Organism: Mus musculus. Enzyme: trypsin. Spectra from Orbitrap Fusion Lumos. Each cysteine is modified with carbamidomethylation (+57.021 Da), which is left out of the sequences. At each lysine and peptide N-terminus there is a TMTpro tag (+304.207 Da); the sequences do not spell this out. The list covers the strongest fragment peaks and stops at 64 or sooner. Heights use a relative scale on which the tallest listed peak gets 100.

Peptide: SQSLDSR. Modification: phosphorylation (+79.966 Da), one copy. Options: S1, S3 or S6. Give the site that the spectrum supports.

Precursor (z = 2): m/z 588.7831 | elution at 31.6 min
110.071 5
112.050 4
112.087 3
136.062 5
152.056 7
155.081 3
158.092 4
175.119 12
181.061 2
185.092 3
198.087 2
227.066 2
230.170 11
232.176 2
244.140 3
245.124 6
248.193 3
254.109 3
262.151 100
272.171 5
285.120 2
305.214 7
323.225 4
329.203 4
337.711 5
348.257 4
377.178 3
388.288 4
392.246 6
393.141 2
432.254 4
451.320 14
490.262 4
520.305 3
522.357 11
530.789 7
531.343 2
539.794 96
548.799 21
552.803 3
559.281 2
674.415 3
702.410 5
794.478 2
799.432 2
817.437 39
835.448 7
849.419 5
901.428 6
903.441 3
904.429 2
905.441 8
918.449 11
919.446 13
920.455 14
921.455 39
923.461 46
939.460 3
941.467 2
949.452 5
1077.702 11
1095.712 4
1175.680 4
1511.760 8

Localized to S3: SQS(ph)LDSR. With the modification on S3 there is a fit to b1 at 392.246 and b2 at 520.305; with it on S1 there is not. With the modification on S3 there is a fit to y2 at 262.151, y3 at 377.178 and y4 at 490.262; with it on S6 there is not.

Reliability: confident
Peaks accounted for:
112.087 → R-NH3 immonium
158.092 → y1-NH3
175.119 → y1
244.140 → y2-H2O
245.124 → y2-NH3
262.151 → y2
305.214 → whole tag
377.178 → y3
392.246 → b1
490.262 → y4
520.305 → b2
539.794 → parent-H3PO4 2+
559.281 → y5-H3PO4
702.410 → b4-H3PO4
817.437 → b5-H3PO4